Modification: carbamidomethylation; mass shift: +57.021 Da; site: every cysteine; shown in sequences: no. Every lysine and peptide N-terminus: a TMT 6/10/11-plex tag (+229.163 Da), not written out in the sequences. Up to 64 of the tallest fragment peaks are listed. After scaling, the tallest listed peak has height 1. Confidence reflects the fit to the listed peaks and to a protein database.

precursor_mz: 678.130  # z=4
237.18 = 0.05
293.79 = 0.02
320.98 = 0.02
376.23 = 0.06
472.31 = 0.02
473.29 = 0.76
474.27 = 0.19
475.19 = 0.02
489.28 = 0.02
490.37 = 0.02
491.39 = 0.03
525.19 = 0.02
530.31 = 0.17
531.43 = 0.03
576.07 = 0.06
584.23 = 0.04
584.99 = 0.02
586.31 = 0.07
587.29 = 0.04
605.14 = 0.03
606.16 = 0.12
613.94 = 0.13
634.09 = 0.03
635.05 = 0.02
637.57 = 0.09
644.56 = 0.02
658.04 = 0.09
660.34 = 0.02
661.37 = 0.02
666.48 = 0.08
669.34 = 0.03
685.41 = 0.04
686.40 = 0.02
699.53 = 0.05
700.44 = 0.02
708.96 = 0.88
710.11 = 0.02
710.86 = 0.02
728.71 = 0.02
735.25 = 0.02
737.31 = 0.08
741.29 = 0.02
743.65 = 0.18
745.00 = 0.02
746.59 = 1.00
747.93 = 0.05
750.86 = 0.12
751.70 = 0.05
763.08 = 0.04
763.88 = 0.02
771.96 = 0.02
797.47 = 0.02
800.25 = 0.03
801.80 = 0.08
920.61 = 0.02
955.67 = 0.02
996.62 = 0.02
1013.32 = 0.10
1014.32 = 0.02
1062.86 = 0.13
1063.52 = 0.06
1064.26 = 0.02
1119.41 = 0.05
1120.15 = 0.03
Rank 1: RLDDMVAHFWPQIADVLPK
Match confidence: very high, 99%
Modifications: only the fixed ones
Chemical formula: C120[13C]8H199N29[15N]2O31S
Calculated mass: 2708.4878 Da
Share of listed intensity explained: 66%
Cleavages seen: 9 of 18
Protein match: 26S proteasome non-ATPase regulatory subunit 1 B (PAPYR_5633, A0ABQ8UL47)
Protein's organism: Paratrimastix pyriformis
Precursor neutral mass: 2708.491 Da
Fragment assignments:
| m/z | ion |
|---|---|
| 237.18 | y2(2+) |
| 293.79 | y3(2+) |
| 376.23 | y1 |
| 473.29 | y2 |
| 474.27 | y2+i |
| 613.94 | b13(3+) |
| 637.57 | b14(3+) |
| 658.04 | b9(2+) |
| 685.41 | y4 |
| 686.40 | y4+i |
| 708.96 | b16(3+) |
| 746.59 | b17(3+) |
| 750.86 | b10(2+) |
| 771.96 | y11(2+) |
| 1013.32 | b15(2+) or b7-17 |
| 1062.86 | b16(2+) |

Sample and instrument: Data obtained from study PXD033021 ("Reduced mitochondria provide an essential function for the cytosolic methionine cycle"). organism=Paratrimastix pyriformis. Experimental condition: material: cells; tmt channels: differential centrifugation subcellular fractions (LOPIT). The proteins had been digested by trypsin. Acquisition details: instrument Orbitrap Fusion, fragmentation CID. Fragments were measured at unit resolution, so match them within 0.5 m/z.